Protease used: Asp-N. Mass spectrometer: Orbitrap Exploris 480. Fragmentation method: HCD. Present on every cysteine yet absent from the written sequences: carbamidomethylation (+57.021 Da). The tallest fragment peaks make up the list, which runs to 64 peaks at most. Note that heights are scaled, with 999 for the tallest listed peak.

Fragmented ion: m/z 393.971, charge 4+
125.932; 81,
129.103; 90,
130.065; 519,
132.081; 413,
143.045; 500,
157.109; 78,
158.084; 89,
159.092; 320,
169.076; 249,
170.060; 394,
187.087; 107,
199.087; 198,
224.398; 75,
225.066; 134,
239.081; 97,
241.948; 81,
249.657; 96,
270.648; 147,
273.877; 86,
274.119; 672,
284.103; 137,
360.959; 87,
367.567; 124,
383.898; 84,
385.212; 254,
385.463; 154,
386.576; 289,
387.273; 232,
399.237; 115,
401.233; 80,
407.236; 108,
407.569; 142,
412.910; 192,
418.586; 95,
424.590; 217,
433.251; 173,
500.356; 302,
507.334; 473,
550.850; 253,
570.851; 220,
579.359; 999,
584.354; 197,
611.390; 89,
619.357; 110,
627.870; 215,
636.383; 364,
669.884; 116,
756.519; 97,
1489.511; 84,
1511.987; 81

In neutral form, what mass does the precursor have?
1571.855 Da, where the mass equals 4 times (m/z − 1.00728).

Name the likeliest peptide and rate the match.
DWNGSTRKQLRVL (99%)

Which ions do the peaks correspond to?
imm W: 159.092
a2: 274.119
b2-H2O: 284.103
y9³⁺: 367.567
y10³⁺: 386.576
y3: 387.273
y11³⁺: 424.590
y4: 500.356
y8²⁺: 507.334
y9²⁺: 550.850
y10-NH3²⁺: 570.851
y10²⁺: 579.359
y5-NH3: 611.390
y11-NH3²⁺: 627.870
y11²⁺: 636.383

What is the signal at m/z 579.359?
m/z 579.359 is identified as y10²⁺, representing the last 10 residues (GSTRKQLRVL), charge 2+.

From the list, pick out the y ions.
y3, y4, y8, y9, y10 and y11.

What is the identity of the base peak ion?
m/z 579.359 is identified as y10²⁺, representing the last 10 residues (GSTRKQLRVL), charge 2+.